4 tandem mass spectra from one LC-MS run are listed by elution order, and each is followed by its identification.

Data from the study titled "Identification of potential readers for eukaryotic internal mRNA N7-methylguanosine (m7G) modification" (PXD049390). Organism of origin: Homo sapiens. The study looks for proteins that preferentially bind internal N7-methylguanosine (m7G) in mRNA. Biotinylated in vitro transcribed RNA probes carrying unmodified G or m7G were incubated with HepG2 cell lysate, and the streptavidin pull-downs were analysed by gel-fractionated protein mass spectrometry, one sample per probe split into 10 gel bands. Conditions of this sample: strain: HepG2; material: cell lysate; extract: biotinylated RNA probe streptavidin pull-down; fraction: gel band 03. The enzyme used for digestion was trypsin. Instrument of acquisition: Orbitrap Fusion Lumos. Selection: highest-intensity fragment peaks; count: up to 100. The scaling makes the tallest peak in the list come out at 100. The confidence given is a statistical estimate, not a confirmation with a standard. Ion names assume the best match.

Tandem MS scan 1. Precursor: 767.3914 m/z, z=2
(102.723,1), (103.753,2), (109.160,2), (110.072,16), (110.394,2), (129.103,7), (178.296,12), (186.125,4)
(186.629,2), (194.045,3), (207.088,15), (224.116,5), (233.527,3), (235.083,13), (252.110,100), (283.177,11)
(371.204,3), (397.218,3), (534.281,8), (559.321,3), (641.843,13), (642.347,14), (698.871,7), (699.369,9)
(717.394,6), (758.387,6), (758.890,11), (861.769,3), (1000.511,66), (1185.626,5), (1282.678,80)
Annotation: y5 = 559.321, y7 = 717.394, y10 = 1000.511, y12 = 1185.626, y13 = 1282.678, y13^2 = 641.843, y14^2 = 698.871, b2 = 252.110, b5 = 534.281, b2-NH3 = 235.083, a2 = 224.116, precursor-H2O^2 = 758.387, int GK = 186.125, int PGK = 283.177, int NPGK = 397.218, imm. H = 110.072, y13^2 iso1 = 642.347, y14^2 iso1 = 699.369
Best match: HNPGKPGEGTPISSR
ID confidence: fairly confident, 90%
Theoretical neutral mass: 1532.7696 Da
Precursor error: -0.9 ppm
From protein: Zinc finger CCCH domain-containing protein 7B (ZC3H7B, Q9UGR2)
Residues whose order the peaks leave open: G4-K5, P6-E8, G9-T10, P11-R15

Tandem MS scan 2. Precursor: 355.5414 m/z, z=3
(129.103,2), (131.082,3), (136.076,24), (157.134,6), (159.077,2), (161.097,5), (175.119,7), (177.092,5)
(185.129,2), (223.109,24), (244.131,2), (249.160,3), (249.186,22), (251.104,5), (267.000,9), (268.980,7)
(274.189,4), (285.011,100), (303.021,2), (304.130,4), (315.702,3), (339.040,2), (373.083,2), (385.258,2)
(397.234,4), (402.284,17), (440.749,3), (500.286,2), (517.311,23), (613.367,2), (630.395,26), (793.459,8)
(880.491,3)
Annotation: y1 = 175.119, y2 = 274.189, y3 = 402.284, y4 = 517.311, y5 = 630.395, y5^2 = 315.702, y6 = 793.459, y6^2 = 397.234, y7 = 880.491, y7^2 = 440.749, b2 = 185.129, y3-NH3 = 385.258, y4-NH3 = 500.286, y5-NH3 = 613.367, a2 = 157.134, int AS-CO = 131.082, int AS = 159.077, int SY-CO = 223.109, int DK = 244.131, int SY = 251.104, imm. Y = 136.076
Best match: LASYLDKVR
ID confidence: confident, 99%
Theoretical neutral mass: 1063.6026 Da
Precursor error: -0.2 ppm
Residues whose order the peaks leave open: L1-A2

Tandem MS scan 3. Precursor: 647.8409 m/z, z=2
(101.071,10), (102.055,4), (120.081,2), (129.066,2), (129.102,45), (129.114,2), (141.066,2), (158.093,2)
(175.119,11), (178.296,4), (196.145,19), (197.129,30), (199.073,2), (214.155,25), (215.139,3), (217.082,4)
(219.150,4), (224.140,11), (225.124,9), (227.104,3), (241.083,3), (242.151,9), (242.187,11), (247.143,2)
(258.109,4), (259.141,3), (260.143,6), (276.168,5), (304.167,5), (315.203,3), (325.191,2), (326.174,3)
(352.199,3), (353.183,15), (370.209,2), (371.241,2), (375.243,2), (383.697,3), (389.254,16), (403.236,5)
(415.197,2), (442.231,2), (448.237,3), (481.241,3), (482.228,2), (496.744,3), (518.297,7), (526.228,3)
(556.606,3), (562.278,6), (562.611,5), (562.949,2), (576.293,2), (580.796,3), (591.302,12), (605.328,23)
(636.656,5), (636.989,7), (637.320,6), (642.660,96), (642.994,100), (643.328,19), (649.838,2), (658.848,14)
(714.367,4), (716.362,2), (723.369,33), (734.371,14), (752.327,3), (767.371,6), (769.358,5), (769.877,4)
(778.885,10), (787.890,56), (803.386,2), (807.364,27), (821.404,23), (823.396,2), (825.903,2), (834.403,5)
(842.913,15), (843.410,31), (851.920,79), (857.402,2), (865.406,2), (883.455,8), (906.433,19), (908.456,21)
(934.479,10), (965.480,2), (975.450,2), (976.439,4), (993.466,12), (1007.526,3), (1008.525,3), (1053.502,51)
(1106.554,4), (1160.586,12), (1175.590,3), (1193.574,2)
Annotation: y1 = 175.119, y3 = 448.237, y4 = 576.293, y6 = 807.364, y7 = 906.433, y8 = 1053.502, y9^2 = 591.302, b2 = 242.187, b3 = 389.254, y1-NH3 = 158.093, imm. Q = 101.071, imm. F = 120.081, imm. R = 129.114
Best match: IKFVC(cam)AQC(cam)LR
ID confidence: fairly confident, 90%
Theoretical neutral mass: 1293.6686 Da
Precursor error: -1.0 ppm
From protein: Zinc finger CCCH domain-containing protein 7A (ZC3H7A, Q8IWR0)
Residues whose order the peaks leave open: C5-A6, C8-L9
Likely co-fragmented peptide: QLQEERPELSESELTR/3 at m/z 648.66, with b2 = 242.151, y2 = 276.168, b3 = 370.209, y4 = 518.297, y5 = 605.328, y6 = 734.371, y7 = 821.404, y10 = 1160.586

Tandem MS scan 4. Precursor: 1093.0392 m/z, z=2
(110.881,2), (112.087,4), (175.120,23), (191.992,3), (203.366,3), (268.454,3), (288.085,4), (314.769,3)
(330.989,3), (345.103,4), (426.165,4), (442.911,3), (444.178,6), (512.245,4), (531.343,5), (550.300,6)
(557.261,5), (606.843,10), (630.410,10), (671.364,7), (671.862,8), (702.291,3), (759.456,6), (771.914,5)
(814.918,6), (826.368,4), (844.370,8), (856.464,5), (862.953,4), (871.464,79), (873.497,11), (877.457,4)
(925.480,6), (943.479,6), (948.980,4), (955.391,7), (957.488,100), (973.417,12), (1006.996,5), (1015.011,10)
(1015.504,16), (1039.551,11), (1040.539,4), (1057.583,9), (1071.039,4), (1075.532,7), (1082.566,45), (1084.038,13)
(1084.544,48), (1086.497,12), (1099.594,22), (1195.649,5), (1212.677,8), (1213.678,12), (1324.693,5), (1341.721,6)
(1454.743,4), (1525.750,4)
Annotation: y1 = 175.120, y4 = 531.343, y5 = 630.410, y6 = 759.456, y7 = 873.497, y9 = 1099.594, y10 = 1212.677, y10^2 = 606.843, y11 = 1341.721, y11^2 = 671.364, y14^2 = 814.918, y15^2 = 871.464, y17^2 = 957.488, y18^2 = 1015.011, b5 = 444.178, b6 = 557.261, b9 = 844.370, b10 = 973.417, b11 = 1086.497, y7-NH3 = 856.464, y9-NH3 = 1082.566, y10-NH3 = 1195.649, y11-NH3 = 1324.693, y15-NH3^2 = 862.953, y17-NH3^2 = 948.980, b5-H2O = 426.165, b9-H2O = 826.368, precursor-H2O^2 = 1084.038, precursor-NH3^2 = 1084.544, int DGD = 288.085, int GDGD = 345.103, imm. R-NH3 = 112.087, y11^2 iso1 = 671.862, y18^2 iso1 = 1015.504, y10 iso1 = 1213.678
Best match: VGDGDLSAEEIPENEVSLRR
ID confidence: confident, 99%
Theoretical neutral mass: 2184.0659 Da
Precursor error: -0.9 ppm
From protein: Ribosomal RNA processing protein 1 homolog B (RRP1B, Q14684)
Residues whose order the peaks leave open: V1-G2, G4-D5, S7-E9, P12-E13, S17-R19